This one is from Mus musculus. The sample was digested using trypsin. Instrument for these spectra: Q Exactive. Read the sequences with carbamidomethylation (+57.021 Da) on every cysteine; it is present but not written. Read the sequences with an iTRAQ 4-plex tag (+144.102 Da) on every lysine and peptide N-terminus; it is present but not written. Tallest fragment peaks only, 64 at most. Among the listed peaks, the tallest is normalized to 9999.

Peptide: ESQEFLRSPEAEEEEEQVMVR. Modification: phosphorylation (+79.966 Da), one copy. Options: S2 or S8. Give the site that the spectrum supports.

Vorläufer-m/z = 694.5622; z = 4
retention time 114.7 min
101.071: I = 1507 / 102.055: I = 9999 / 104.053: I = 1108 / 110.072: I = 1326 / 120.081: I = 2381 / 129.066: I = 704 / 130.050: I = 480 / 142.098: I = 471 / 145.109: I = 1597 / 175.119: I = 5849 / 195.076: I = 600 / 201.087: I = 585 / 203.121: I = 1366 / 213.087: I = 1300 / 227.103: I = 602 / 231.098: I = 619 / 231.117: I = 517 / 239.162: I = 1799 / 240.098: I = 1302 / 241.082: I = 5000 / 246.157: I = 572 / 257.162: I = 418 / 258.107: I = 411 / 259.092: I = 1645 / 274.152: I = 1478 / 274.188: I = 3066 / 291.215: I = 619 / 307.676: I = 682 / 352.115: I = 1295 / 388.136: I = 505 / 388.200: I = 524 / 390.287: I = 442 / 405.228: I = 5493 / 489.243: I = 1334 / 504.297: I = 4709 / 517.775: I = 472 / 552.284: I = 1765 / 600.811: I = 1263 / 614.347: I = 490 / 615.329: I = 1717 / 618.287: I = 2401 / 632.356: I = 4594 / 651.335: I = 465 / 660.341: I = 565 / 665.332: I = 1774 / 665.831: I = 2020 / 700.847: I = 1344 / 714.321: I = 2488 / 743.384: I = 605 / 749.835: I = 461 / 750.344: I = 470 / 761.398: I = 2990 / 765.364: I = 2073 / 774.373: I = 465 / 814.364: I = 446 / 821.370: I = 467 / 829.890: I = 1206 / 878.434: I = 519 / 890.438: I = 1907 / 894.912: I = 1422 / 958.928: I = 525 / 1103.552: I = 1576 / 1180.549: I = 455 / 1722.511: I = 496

Site = S8; peptide = ESQEFLRS[+79.9663]PEAEEEEEQVMVR. b3 at 489.243, b4 at 618.287 and b6 at 878.434 will fit S8 but will not fit S2.

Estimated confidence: 0.99
Annotated peaks: 175.119 y1 | 274.188 y2 | 405.228 y3 | 203.121 y3(2+) | 504.297 y4 | 632.356 y5 | 761.398 y6 | 890.438 y7 | 274.152 b1 | 489.243 b3 | 618.287 b4 | 765.364 b5 | 878.434 b6 | 517.775 b7(2+) | 714.321 b10(2+) | 749.835 b11(2+) | 814.364 b12(2+) | 257.162 y2-NH3 | 388.200 y3-NH3 | 615.329 y5-NH3 | 743.384 y6-H2O | 1103.552 b8-H3PO4 | 552.284 b8-H3PO4(2+) | 600.811 b9-H3PO4(2+) | 665.332 b10-H3PO4(2+) | 700.847 b11-H3PO4(2+) | 829.890 b13-H3PO4(2+) | 958.928 b15-H3PO4(2+) | 246.157 a1 | 201.087 internal EA | 227.103 internal PE | 231.098 internal EE-CO | 231.117 internal VM | 240.098 internal QE-H2O | 241.082 internal EE-H2O | 258.107 internal QE | 259.092 internal EE | 388.136 internal EEE | 101.071 imm. Q | 102.055 imm. E | 104.053 imm. M | 120.081 imm. F | 145.109 intact tag | 665.831 b10-H3PO4(2+)+i